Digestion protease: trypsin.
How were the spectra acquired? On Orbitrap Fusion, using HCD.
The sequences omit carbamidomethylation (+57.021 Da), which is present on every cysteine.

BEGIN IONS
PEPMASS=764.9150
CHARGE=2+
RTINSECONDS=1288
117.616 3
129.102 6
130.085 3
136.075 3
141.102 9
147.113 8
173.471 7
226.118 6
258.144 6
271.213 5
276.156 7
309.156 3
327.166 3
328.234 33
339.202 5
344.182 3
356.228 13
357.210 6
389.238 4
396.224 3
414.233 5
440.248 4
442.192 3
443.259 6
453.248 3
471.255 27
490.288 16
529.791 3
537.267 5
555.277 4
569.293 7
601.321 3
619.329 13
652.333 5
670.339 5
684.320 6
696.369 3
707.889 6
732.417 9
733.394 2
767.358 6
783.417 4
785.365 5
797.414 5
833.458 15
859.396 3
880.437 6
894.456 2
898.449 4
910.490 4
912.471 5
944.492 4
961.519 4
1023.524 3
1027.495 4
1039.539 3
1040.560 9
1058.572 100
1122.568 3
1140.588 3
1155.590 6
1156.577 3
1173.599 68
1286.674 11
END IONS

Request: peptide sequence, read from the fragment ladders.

The precursor at m/z 764.9150, charge 2+, has a neutral mass of 1527.815 Da.

The y ladder begins at 19.018 (water plus a proton) and is read from the C-terminus:
y1 147.113: +128.095 = K
y2 276.156: +129.043 = E
y3 389.238: +113.082 = L/I
y4 490.288: +101.050 = T
y5 619.329: +129.041 = E
y6 732.417: +113.088 = L/I
y7 833.458: +101.041 = T
y8 961.519: +128.061 = Q
y9 1058.572: +97.053 = P
y10 1173.599: +115.027 = D
y11 1286.674: +113.075 = L/I
Interval from the last y ion to the full peptide (MH+): 242.15 = perhaps K + N (order unknown)

b series read N-terminus first; origin at a proton (1.007):
b? 356.228: +355.221 = a gap that this step does not resolve
b? 471.255: +115.027 = D
b? 696.369: +225.114 = perhaps P + Q (order unknown)
b? 797.414: +101.045 = T
b? 910.490: +113.076 = L/I
b? 1039.539: +129.049 = E
b? 1140.588: +101.049 = T
Beyond the last b ion, up to the whole peptide (MH+, less water): 370.22 = a gap that this step does not resolve

Putting the steps together: [gap 242.15]LDPQTLETLEK. This is not a full sequence. Mass does not tell L from I, so L stands for either.

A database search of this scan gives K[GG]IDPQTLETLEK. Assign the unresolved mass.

242.15 = K[GG] (calculated 242.138)
The peptide's calculated mass is 1527.814 Da.

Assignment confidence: 99%
Peak assignments:
mz,ion
129.102,y1-H2O
130.085,y1-NH3
147.113,y1
226.118,internal PQ
258.144,y2-H2O
276.156,y2
309.156,internal PQT-H2O
327.166,internal PQT
328.234,a2
339.202,b2-NH3
344.182,internal TLE
356.228,b2
389.238,y3
440.248,internal PQTL
442.192,internal DPQT
443.259,a3
453.248,b3-H2O
471.255,b3
490.288,y4
529.791,y9^2
569.293,internal PQTLE
601.321,y5-H2O
619.329,y5
670.339,internal PQTLET
696.369,b5
732.417,y6
797.414,b6
833.458,y7
910.490,b7
944.492,y8-NH3
961.519,y8
1039.539,b8
1040.560,y9-H2O
1058.572,y9
1122.568,b9-H2O
1140.588,b9
1155.590,y10-H2O
1156.577,y10-NH3
1173.599,y10
1286.674,y11